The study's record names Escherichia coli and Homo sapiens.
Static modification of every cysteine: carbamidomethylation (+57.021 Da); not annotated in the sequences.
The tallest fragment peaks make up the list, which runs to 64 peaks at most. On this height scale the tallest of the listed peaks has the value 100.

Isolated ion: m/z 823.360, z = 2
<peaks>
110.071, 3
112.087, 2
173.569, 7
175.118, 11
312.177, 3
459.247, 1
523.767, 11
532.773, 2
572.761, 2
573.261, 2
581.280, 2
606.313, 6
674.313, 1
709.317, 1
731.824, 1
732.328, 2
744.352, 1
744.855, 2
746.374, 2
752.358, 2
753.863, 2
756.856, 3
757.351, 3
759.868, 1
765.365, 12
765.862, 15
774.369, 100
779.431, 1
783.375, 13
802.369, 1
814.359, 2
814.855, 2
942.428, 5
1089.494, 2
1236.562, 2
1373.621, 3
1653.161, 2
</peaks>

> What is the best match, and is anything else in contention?
LSGEDSGRGT[Phospho]FFHR
ID confidence: 95%
Competing matches: LSGEDS[Phospho]GRGTFFHR 5%

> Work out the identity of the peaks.
y1 = 175.118; y2 = 312.177; y3 = 459.247; y4 = 606.313; y9++ = 572.761; b8 = 802.369; y6-H3PO4 = 746.374; y9-H3PO4++ = 523.767; y10-H3PO4++ = 581.280; y12-H3PO4++ = 674.313; b10-H3PO4 = 942.428; b11-H3PO4 = 1089.494; b12-H3PO4 = 1236.562; b13-H3PO4 = 1373.621; parent-H3PO4++ = 774.369; parent-H2O++ = 814.359; parent-NH3++ = 814.855; H immonium = 110.071; R-NH3 immonium = 112.087; y9++ iso1 = 573.261

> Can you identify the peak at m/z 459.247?
m/z 459.247 is assigned as y3, that is, the last 3 residues (FHR), charge 1+.

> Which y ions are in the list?
y1, y2, y3, y4 and y9.